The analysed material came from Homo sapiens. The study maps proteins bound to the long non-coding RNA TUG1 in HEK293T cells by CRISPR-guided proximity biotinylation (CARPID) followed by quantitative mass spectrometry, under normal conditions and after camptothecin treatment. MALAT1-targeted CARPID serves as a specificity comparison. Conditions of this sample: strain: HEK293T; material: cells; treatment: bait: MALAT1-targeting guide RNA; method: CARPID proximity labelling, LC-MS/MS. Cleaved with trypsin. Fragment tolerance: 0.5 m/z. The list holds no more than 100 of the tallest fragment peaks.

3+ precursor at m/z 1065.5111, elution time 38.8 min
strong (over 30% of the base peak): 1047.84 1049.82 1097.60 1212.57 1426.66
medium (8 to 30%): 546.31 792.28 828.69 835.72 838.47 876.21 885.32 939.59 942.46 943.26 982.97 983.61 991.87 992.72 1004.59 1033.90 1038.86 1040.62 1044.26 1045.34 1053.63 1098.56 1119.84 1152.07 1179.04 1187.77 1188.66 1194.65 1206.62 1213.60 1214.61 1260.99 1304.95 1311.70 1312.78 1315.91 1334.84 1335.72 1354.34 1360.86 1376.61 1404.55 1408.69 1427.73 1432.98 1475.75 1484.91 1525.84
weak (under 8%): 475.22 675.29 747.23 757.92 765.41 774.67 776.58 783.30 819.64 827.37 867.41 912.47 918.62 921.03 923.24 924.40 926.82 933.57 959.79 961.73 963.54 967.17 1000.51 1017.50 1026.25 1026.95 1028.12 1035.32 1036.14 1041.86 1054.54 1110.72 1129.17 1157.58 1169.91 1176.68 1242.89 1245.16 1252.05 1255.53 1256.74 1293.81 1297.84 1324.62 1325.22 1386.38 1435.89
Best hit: LLSQ(+0.98)SGPVHAPVFTM(+15.99)SVDVDGTTYEASGPSK
Conf.: 90%
Elemental formula: C139H216N34O50S; Theoretical neutral mass: 3193.5125 Da; Cleavages seen: 21 of 30; Protein: Spermatid perinuclear RNA-binding protein (STRBP, Q96SI9); Protein positions: 406-436; Observed mass: 3193.511 Da; Order not shown by the fragments: S3-Q4, S5-G6, P7-V8, H9-V12, P29-K31
Annotation: 546.31 = y6 | 838.47 = y8 | 939.59 = y9 | 1040.62 = y10 | 1097.60 = y11 | 1212.57 = y12 | 1311.70 = y13 | 1426.66 = y14 | 1525.84 = y15 | 1004.59 = y19²⁺ | 1206.62 = y23²⁺ | 1304.95 = y25²⁺ | 1376.61 = y27²⁺ | 1484.91 = y29²⁺ | 1187.77 = b12 | 1334.84 = b13 | 1435.89 = b14 | 792.28 = b15²⁺ | 835.72 = b16²⁺ | 885.32 = b17²⁺ | 942.46 = b18²⁺ | 1049.82 = b20²⁺ | 1179.04 = b23²⁺ | 1260.99 = b24²⁺ | 1325.22 = b25²⁺ | 1360.86 = b26²⁺ | 1404.55 = b27²⁺ | 1432.98 = b28²⁺ | 1194.65 = y12-H2O | 1408.69 = y14-H2O | 876.21 = b17-H2O²⁺ | 1119.84 = b22-H2O²⁺ | 1098.56 = y11+i | 1188.66 = b12+i | 1213.60 = y12+i | 1312.78 = y13+i | 1335.72 = b13+i | 1427.73 = y14+i